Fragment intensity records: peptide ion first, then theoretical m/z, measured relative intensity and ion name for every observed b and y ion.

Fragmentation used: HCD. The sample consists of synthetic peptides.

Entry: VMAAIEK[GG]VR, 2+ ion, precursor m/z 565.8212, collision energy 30
[900.526,1000] "y7",
[645.368,480] "y4",
[758.452,450] "y5",
[829.489,440] "y6",
[231.116,360] "b2",
[302.153,220] "b3",
[373.190,120] "b4",
[516.325,120] "y3",
[1031.567,100] "y8",
[175.119,90] "y1",
[450.767,70] "y7 2+",
[379.730,60] "y5 2+",
[274.187,50] "y2",
[415.248,40] "y6 2+",
[486.274,10] "b5"

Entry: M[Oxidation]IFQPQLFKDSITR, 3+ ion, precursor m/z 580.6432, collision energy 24
[740.401,1000] "y12 2+",
[602.838,660] "y10 2+",
[261.127,130] "b2",
[666.867,130] "y11 2+",
[575.310,110] "b9 2+",
[796.943,100] "y13 2+",
[408.195,70] "b3",
[1204.668,70] "y10",
[591.310,40] "y5",
[866.473,40] "y7",
[476.283,30] "y4",
[536.254,30] "b4",
[719.405,30] "y6",
[433.740,20] "y7 2+",
[979.557,20] "y8",
[360.206,10] "y6 2+",
[490.282,10] "y8 2+"

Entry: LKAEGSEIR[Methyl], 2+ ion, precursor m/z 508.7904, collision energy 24
[775.394,1000] "y7",
[452.248,330] "y8 2+",
[242.186,300] "b2",
[704.357,170] "y6",
[575.315,160] "y5",
[302.219,80] "y2",
[313.223,60] "b3",
[442.266,50] "b4",
[715.362,50] "b7",
[189.135,20] "y1",
[518.293,20] "y4",
[431.261,10] "y3",
[828.446,10] "b8",
[903.489,10] "y8"

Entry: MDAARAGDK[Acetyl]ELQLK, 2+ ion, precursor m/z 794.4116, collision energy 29
[671.378,1000] "y12 2+",
[1087.484,480] "b10",
[1200.568,450] "b11",
[1328.626,450] "b12",
[788.336,440] "b8",
[544.245,390] "b10 2+",
[260.197,310] "y2",
[147.113,290] "y1",
[800.488,210] "y6",
[664.817,200] "b12 2+",
[1441.710,180] "b13",
[600.788,170] "b11 2+",
[388.255,140] "y3",
[501.340,130] "y4",
[958.441,110] "b9",
[318.112,50] "b3",
[721.359,50] "b13 2+",
[545.250,40] "b5",
[1043.573,40] "y9",
[247.075,30] "b2"

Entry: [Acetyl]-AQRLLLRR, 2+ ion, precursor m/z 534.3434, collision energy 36
[175.119,1000] "y1",
[893.568,180] "b7",
[447.288,110] "b7 2+",
[398.215,90] "b3",
[737.467,90] "b6",
[624.383,70] "b5",
[242.114,60] "b2",
[511.299,40] "b4",
[670.472,30] "y5",
[331.220,10] "y2",
[413.790,10] "y6 2+",
[477.820,10] "y7 2+",
[557.388,10] "y4"

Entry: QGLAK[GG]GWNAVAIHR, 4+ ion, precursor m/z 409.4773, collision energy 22
[496.299,1000] "y4",
[390.727,780] "y7 2+",
[512.278,610] "y9 2+",
[485.249,260] "b8 2+",
[595.367,250] "y5",
[425.262,230] "y3",
[312.178,180] "y2",
[422.567,150] "y10 3+",
[483.767,150] "y8 2+",
[248.653,140] "y4 2+",
[333.706,140] "y6 2+",
[186.087,100] "b2",
[666.405,100] "y6",
[298.187,90] "y5 2+",
[370.208,90] "b4",
[175.119,80] "y1",
[780.448,80] "y7",
[446.246,70] "y11 3+",
[520.767,70] "b9 2+",
[669.368,70] "b6",
[633.347,60] "y10 2+",
[299.171,50] "b3",
[306.677,50] "b5 2+",
[335.188,50] "b6 2+",
[322.847,40] "y8 3+",
[428.227,40] "b7 2+",
[570.301,40] "b10 2+",
[156.593,30] "y2 2+",
[213.135,30] "y3 2+",
[341.854,30] "y9 3+",
[612.346,30] "b5",
[668.865,30] "y11 2+",
[483.941,20] "y12 3+"

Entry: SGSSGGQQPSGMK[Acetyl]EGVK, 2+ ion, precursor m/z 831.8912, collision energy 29
[974.498,1000] "y9",
[689.285,120] "b8",
[1102.556,100] "y10",
[561.226,80] "b7",
[790.413,70] "y7",
[303.203,60] "y3",
[147.113,50] "y1",
[602.351,50] "y5",
[877.445,50] "y8",
[1287.636,50] "y12",
[1344.658,50] "y13",
[432.245,40] "y4",
[145.061,10] "b2",
[232.093,10] "b3",
[376.146,10] "b5",
[716.348,10] "y14 2+",
[733.391,10] "y6",
[1230.615,10] "y11"

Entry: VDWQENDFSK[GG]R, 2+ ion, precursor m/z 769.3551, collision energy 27
[1009.470,1000] "y7",
[880.427,590] "y6",
[662.307,530] "y9 2+",
[1137.528,430] "y8",
[651.357,280] "y4",
[175.119,260] "y1",
[504.289,250] "y3",
[766.384,240] "y5",
[1323.608,130] "y9",
[401.182,120] "b3",
[658.283,120] "b5",
[719.821,120] "y10 2+",
[529.241,100] "b4",
[417.257,90] "y2"

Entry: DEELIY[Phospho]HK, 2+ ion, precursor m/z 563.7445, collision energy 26
[640.285,1000] "y4",
[245.077,920] "b2",
[374.119,920] "b3",
[753.370,840] "y5",
[527.201,780] "y3",
[882.412,490] "y6",
[441.710,430] "y6 2+",
[487.203,390] "b4",
[506.231,170] "y7 2+",
[284.172,140] "y2",
[147.113,70] "y1",
[377.188,70] "y5 2+",
[600.288,60] "b5",
[980.376,30] "b7",
[843.317,20] "b6"

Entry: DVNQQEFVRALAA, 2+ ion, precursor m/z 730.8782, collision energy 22
[594.294,1000] "b10 2+",
[650.836,510] "b11 2+",
[686.354,470] "b12 2+",
[501.314,300] "y5",
[558.775,230] "b9 2+",
[161.092,160] "y2",
[876.494,150] "y8",
[623.831,140] "y11 2+",
[1187.580,140] "b10",
[1004.552,130] "y9",
[747.451,120] "y7",
[585.263,90] "b5",
[1300.664,90] "b11",
[457.204,80] "b4",
[600.383,80] "y6",
[960.442,80] "b8",
[215.103,70] "b2",
[714.305,70] "b6",
[329.146,60] "b3",
[1116.543,60] "b9",
[274.176,50] "y3",
[861.374,40] "b7",
[345.213,30] "y4",
[566.809,30] "y10 2+",
[1132.611,30] "y10",
[1246.654,30] "y11",
[673.365,10] "y12 2+"

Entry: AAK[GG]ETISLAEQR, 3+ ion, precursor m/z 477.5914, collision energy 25
[503.257,1000] "y4",
[703.373,790] "y6",
[616.341,360] "y5",
[432.220,320] "y3",
[615.310,270] "b5",
[815.426,170] "b7",
[303.178,150] "y2",
[728.394,150] "b6",
[308.674,70] "y5 2+",
[352.190,70] "y6 2+",
[408.217,70] "b7 2+",
[644.846,70] "y10 2+",
[252.132,50] "y4 2+",
[385.219,50] "b3",
[514.262,40] "b4",
[143.081,30] "b2",
[175.119,30] "y1",
[308.158,30] "b5 2+",
[364.701,20] "b6 2+",
[680.365,20] "y11 2+",
[917.505,20] "y8",
[928.510,20] "b8",
[464.759,10] "b8 2+"

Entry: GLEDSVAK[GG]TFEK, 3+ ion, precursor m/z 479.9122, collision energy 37
[837.446,1000] "y6",
[524.271,870] "y4",
[766.409,460] "y5",
[423.224,440] "y3",
[171.113,430] "b2",
[147.113,350] "y1",
[276.155,240] "y2",
[936.515,150] "y7",
[1023.547,110] "y8",
[419.227,60] "y6 2+",
[502.214,30] "b5",
[383.708,20] "y5 2+",
[415.182,20] "b4",
[468.761,20] "y7 2+",
[1138.574,20] "y9",
[508.256,10] "b9 2+"

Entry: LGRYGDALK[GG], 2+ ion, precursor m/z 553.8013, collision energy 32
[846.447,1000] "b8",
[261.156,790] "y1",
[733.363,580] "b7",
[662.326,500] "b6",
[374.240,130] "y2",
[993.511,60] "y8",
[327.214,50] "b3",
[445.277,30] "y3",
[547.299,30] "b5",
[367.185,20] "b7 2+",
[490.277,20] "b4",
[936.490,20] "y7",
[468.749,10] "y7 2+"